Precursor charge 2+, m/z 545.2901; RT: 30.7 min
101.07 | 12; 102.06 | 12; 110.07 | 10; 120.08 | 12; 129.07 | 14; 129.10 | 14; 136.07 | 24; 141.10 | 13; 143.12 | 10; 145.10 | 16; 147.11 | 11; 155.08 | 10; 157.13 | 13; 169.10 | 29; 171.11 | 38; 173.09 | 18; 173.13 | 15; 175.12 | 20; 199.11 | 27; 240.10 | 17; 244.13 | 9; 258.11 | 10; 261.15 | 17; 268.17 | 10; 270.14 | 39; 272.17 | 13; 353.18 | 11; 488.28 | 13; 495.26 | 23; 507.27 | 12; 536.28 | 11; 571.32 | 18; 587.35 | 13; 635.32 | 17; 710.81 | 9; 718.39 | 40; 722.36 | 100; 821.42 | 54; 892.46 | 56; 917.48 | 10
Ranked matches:
1. TAAQFGIEPR	99%
Modified residues: none
Molecular formula: C48H76N14O15
Monoisotopic mass: 1088.5615 Da
Mass error: +3.8 ppm
Matched intensity: 25%
Backbone bonds with an ion: 6 of 9
From protein: Phosphate acetyltransferase (pta, P9WHP1)
Organism: Mycobacterium tuberculosis
Order not shown by the fragments: T1-A2, G6-E8
Assigned peaks:
101.07 | 12 (imm Q); 102.06 | 12 (imm E); 110.07 | 10 (?); 120.08 | 12 (imm F); 129.07 | 14 (?); 129.10 | 14 (?); 136.07 | 24 (?); 141.10 | 13 (?); 143.12 | 10 (?); 145.10 | 16 (a2); 147.11 | 11 (?); 155.08 | 10 (b2-H2O); 157.13 | 13 (?); 169.10 | 29 (?); 171.11 | 38 (?); 173.09 | 18 (b2); 173.13 | 15 (?); 175.12 | 20 (y1); 199.11 | 27 (?); 240.10 | 17 (?); 244.13 | 9 (b3); 258.11 | 10 (?); 261.15 | 17 (?); 268.17 | 10 (?); 270.14 | 39 (?); 272.17 | 13 (y2); 353.18 | 11 (?); 488.28 | 13 (?); 495.26 | 23 (?); 507.27 | 12 (?); 536.28 | 11 (p-H2O++); 571.32 | 18 (y5); 587.35 | 13 (?); 635.32 | 17 (?); 710.81 | 9 (?); 718.39 | 40 (y6); 722.36 | 100 (?); 821.42 | 54 (?); 892.46 | 56 (?); 917.48 | 10 (y8)

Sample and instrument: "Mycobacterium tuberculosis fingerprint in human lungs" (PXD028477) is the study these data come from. Species listed for the study: Homo sapiens and Mycobacterium tuberculosis H37Rv. Experimental condition: material: exhaled breath condensate; extract: total protein, trypsin digest. Proteins were cut into peptides with trypsin. Acquired on Q Exactive HF-X.